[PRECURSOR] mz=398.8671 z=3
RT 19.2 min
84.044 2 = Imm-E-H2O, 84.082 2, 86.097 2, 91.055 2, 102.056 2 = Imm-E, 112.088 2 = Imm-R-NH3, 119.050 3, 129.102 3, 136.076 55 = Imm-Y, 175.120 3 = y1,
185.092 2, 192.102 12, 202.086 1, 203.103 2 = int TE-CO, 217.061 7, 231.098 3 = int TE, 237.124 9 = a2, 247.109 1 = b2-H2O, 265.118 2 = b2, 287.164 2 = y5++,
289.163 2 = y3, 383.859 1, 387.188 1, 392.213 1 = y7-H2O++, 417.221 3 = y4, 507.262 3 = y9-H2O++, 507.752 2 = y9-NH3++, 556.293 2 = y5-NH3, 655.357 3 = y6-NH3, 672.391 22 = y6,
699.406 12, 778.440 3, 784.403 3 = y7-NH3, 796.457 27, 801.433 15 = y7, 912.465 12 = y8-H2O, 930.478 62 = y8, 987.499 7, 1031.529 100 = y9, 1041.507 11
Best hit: YTEEVRQGGR 99%
Chemical formula: C49H79N17O18
Calculated monoisotopic mass: 1193.5789 Da
Precursor error: +0.5 ppm
Matched intensity: 76%
Bonds covered: 8 of 9
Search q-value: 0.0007
Protein: Cancer-related nucleoside-triphosphatase (NTPCR, Q9BSD7)
Position in protein: 37-46
Order not shown by the fragments: none

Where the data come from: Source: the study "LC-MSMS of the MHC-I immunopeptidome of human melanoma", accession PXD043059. The specimen is from Homo sapiens. The sample: extract: MHC class I immunoprecipitated peptides. Protease treatment was omitted before the peptides were measured. Measured on orbitrap.